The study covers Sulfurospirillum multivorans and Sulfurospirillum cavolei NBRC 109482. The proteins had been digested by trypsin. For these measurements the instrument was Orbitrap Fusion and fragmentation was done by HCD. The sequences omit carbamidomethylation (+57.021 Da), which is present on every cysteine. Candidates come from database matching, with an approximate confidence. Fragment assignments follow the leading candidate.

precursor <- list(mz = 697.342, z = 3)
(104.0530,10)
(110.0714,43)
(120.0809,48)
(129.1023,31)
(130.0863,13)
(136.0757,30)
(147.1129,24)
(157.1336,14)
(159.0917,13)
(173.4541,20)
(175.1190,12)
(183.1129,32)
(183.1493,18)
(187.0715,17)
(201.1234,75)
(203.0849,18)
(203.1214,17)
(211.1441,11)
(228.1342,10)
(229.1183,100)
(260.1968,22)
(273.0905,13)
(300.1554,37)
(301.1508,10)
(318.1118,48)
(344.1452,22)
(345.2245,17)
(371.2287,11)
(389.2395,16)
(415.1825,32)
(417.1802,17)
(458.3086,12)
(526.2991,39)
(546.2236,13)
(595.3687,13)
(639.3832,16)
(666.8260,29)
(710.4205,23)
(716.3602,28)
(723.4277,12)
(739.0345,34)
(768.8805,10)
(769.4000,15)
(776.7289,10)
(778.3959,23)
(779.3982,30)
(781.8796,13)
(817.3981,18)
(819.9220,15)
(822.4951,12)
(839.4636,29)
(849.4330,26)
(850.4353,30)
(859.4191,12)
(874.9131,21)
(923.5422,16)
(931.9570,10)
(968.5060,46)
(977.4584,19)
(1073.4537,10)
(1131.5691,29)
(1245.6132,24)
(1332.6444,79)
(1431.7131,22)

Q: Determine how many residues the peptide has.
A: A total of 18 residues.

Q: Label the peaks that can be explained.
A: 147.1129: y1, 260.1968: y2, 389.2395: y3, 526.2991: y4, 639.3832: y5, 710.4205: y6, 839.4636: y7, 968.5060: y8, 1131.5691: y9, 1245.6132: y10, 1332.6444: y11, 666.8260: y11 2+, 1431.7131: y12, 716.3602: y12 2+, 781.8796: y13 2+, 817.3981: y14 2+, 874.9131: y15 2+, 229.1183: b2, 129.1023: y1-H2O, 130.0863: y1-NH3, 371.2287: y3-H2O, 201.1234: a2, 187.0715: internal DA, 203.0849: internal AM, 300.1554: internal IDA, 301.1508: internal VSN, 318.1118: internal DAM, 344.1452: internal DID, 415.1825: internal DIDA, 417.1802: internal DAMV, 104.0530: immonium M, 110.0714: immonium H, 136.0757: immonium Y

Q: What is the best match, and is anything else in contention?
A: LDIDAMVSNYEEALHELK, probability 99%

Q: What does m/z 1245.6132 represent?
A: m/z 1245.6132 is assigned as y10, that is, the last 10 residues (NYEEALHELK), charge 1+.

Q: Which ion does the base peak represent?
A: The peak at m/z 229.1183 is b2: the first 2 residues (LD), charge 1+.

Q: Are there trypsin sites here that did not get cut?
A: None.

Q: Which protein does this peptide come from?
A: Lipid A biosynthesis lauroyl acyltransferase (SMUL_2490, A0AA86E0B0, Sulfurospirillum multivorans), residues 89 to 106.